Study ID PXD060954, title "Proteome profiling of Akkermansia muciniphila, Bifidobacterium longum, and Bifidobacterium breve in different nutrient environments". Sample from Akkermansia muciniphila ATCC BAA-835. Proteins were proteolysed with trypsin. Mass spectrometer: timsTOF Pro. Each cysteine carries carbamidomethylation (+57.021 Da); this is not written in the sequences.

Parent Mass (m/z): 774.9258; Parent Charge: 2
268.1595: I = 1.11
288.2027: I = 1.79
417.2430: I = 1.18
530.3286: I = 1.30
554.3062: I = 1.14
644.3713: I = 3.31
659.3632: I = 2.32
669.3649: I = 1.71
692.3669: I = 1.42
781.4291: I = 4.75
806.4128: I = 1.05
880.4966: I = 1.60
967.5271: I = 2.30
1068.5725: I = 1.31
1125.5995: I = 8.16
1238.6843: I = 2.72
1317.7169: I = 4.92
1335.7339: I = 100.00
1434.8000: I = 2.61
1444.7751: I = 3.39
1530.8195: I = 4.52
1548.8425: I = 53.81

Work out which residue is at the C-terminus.
Arginine (R)

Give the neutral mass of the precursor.
1547.837 Da, which is the difference m/z − 1.00728 multiplied by 2.

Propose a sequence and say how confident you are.
NVPLGTSVHNIEIR 99%

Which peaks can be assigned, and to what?
y2	288.2027
y3	417.2430
y4	530.3286
y5	644.3713
y12-H2O++	659.3632
y6	781.4291
y7	880.4966
y8	967.5271
y9	1068.5725
y10	1125.5995
y11	1238.6843
y12-H2O	1317.7169
y12	1335.7339
y13	1434.8000
p	1548.8425

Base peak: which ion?
m/z 1335.7339 is assigned as y12, that is, the last 12 residues (PLGTSVHNIEIR), charge 1+.

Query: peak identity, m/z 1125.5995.
mz=1125.5995; ion=y10; description=the last 10 residues (GTSVHNIEIR), charge 1+